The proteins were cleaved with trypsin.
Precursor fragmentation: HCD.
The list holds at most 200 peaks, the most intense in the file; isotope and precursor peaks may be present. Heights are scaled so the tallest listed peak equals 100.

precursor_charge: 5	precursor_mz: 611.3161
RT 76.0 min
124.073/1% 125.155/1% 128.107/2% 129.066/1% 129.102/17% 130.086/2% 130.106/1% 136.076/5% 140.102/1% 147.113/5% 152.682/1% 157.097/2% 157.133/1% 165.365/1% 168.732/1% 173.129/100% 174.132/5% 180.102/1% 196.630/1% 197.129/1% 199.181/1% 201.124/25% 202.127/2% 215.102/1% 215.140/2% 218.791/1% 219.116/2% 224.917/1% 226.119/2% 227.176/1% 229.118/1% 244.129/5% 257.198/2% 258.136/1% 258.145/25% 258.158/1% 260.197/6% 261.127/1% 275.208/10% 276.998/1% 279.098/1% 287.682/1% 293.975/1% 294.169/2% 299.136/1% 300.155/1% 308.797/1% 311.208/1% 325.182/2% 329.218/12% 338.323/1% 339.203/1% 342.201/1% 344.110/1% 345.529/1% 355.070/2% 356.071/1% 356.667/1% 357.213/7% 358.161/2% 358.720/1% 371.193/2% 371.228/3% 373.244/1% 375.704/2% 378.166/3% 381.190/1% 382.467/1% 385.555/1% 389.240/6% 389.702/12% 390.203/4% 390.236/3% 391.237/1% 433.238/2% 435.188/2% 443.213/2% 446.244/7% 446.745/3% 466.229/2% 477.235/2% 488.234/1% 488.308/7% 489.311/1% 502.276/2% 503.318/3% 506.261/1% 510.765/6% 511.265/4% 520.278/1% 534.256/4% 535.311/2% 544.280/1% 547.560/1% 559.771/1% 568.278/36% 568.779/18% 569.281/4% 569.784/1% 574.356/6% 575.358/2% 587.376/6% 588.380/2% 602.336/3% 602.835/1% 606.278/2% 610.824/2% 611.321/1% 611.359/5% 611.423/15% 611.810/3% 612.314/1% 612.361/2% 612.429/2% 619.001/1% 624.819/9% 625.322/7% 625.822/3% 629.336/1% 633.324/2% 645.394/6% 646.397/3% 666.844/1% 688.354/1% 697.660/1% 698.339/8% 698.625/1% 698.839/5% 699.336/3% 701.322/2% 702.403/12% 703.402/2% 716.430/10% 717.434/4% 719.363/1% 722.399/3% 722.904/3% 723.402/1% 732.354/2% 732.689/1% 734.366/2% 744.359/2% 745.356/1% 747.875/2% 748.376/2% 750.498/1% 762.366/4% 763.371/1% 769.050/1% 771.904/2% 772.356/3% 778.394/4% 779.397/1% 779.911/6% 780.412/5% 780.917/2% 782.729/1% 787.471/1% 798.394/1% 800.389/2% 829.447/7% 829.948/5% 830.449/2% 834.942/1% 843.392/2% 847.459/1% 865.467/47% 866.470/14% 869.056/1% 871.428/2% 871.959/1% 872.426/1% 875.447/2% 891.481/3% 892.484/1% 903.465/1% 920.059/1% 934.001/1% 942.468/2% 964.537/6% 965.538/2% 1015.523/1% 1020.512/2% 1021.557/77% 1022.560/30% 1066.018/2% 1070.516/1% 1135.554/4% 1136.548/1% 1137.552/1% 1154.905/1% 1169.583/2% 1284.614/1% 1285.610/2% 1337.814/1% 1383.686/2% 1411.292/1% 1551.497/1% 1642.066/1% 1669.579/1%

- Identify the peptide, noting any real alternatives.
  HRLQNEIEDLM[Oxidation]VDVERSNAAAAALDKK, high

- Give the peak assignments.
  m/z 129.10: y1-H2O
m/z 130.09: y1-NH3
m/z 130.11: y1-H2O 13C
m/z 147.11: y1
m/z 257.20: y2-H2O
m/z 275.21: y2
m/z 287.68: y5²⁺
m/z 294.17: b2
m/z 300.16: ALD internal
m/z 325.18: b5²⁺
m/z 358.16: IED internal
m/z 358.72: y7²⁺
m/z 371.19: AALD internal
m/z 381.19: b6-NH3²⁺
m/z 389.24: b3-H2O
m/z 389.70: b6²⁺
m/z 390.20: b6²⁺ 13C
m/z 390.24: y3
m/z 391.24: y3 13C
m/z 443.21: VDVE internal
m/z 446.24: b7²⁺
m/z 446.75: b7²⁺ 13C
m/z 503.32: y4
m/z 510.77: b8²⁺
m/z 511.27: b8²⁺ 13C
m/z 520.28: y15³⁺
m/z 535.31: b4
m/z 559.77: b9-NH3²⁺
m/z 568.28: b9²⁺
m/z 568.78: b9²⁺ 13C
m/z 569.28: b9²⁺ 13C2
m/z 569.78: b9²⁺ 13C3
m/z 574.36: y5
m/z 575.36: y5 13C
m/z 624.82: b10²⁺
m/z 625.32: b10²⁺ 13C
m/z 625.82: b10²⁺ 13C2
m/z 645.39: y6
m/z 646.40: y6 13C
m/z 698.34: b11²⁺
m/z 698.84: b11²⁺ 13C
m/z 699.34: b11²⁺ 13C2
m/z 716.43: y7
m/z 717.43: y7 13C
m/z 722.40: y14²⁺
m/z 722.90: y14²⁺ 13C
m/z 723.40: y14²⁺ 13C2
m/z 732.35: b18³⁺
m/z 732.69: b18³⁺ 13C
m/z 747.88: b12²⁺
m/z 748.38: b12²⁺ 13C
m/z 778.39: b6
m/z 779.40: b6 13C
m/z 779.91: y15²⁺
m/z 780.41: y15²⁺ 13C
m/z 780.92: y15²⁺ 13C2
m/z 787.47: y8
m/z 829.45: y16²⁺
m/z 829.95: y16²⁺ 13C
m/z 830.45: y16²⁺ 13C2
m/z 891.48: b7
m/z 892.48: b7 13C
m/z 1135.55: b9
m/z 1136.55: b9 13C
m/z 1137.55: b9 13C2
Probable second peptide in the scan: SIGVYDVVELK/2 at m/z 611.34, with b2 201.12, b3 258.15, y2 260.20, b4 357.21, y4 488.31, y5 587.38, y6 702.40, y7 865.47, y8 964.54, y9 1021.56